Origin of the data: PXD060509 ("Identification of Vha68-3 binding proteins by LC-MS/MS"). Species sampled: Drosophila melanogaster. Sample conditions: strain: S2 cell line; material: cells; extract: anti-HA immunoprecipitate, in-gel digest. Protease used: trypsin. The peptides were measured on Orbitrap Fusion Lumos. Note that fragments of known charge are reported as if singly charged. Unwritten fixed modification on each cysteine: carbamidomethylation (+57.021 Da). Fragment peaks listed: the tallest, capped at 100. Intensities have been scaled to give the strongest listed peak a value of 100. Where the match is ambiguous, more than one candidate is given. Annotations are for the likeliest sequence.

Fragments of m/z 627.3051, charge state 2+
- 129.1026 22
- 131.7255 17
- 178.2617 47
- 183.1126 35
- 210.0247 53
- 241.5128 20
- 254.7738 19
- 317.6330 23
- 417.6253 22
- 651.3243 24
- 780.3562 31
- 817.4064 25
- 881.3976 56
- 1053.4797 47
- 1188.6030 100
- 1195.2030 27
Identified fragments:
651.3243 → y6
780.3562 → y7
881.3976 → y8
1053.4797 → y10
129.1026 → y1-H2O
817.4064 → y8-CH4SO
183.1126 → b2-H2O
Top hit: LSATTETM(ox)QGAK 0.90
Precursor error: -1.0 ppm
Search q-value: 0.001
Species: Drosophila melanogaster